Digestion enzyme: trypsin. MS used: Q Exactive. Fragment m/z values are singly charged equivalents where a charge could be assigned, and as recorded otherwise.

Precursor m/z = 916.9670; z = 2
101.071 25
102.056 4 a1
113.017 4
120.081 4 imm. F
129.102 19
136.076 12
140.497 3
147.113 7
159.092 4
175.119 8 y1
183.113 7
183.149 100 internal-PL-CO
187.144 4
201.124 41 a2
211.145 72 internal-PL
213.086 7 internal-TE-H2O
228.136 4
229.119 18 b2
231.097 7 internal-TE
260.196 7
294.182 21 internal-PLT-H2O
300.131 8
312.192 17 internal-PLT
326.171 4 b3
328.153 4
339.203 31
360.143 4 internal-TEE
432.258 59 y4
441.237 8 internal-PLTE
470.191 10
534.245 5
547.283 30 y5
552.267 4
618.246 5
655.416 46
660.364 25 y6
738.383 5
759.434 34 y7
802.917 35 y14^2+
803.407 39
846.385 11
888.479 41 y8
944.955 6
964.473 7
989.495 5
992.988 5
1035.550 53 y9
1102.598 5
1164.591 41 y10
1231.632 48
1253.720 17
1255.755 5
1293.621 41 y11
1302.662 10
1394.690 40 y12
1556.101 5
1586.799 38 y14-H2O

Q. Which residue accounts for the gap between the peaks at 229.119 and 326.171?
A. The match is proline (P): gap 97.052, residue mass 97.053.

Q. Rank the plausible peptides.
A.
1. EVPLTEEFEVIDTGVR (99%)